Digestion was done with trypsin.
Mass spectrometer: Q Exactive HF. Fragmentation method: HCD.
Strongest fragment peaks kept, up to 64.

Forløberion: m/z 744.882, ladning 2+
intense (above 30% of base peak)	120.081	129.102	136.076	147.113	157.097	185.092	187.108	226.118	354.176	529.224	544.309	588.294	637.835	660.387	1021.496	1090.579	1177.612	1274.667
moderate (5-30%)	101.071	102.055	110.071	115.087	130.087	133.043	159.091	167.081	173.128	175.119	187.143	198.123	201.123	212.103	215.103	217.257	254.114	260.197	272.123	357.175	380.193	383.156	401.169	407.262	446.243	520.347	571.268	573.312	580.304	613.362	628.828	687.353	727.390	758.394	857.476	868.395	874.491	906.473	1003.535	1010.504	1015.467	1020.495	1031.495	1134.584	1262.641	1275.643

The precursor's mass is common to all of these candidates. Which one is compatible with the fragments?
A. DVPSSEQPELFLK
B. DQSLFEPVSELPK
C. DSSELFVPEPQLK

The answer is A, DVPSSEQPELFLK. Counting the matched b and y ions gives 10 for A, 1 for B and 2 for C.

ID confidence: 99%
Fragment ions: 147.113 [y1]; 260.197 [y2]; 407.262 [y3]; 520.347 [y4]; 1003.535 [y8]; 1090.579 [y9]; 1177.612 [y10]; 1274.667 [y11]; 637.835 [y11 2+]; 215.103 [b2]; 129.102 [y1-H2O]; 130.087 [y1-NH3]; 857.476 [y7-NH3]; 580.304 [y10-H2O 2+]; 628.828 [y11-H2O 2+]; 187.108 [a2]; 254.114 [internal PSS-H2O]; 272.123 [internal PSS]; 401.169 [internal PSSE]; 529.224 [internal PSSEQ]; 101.071 [immonium Q]; 102.055 [immonium E]; 120.081 [immonium F]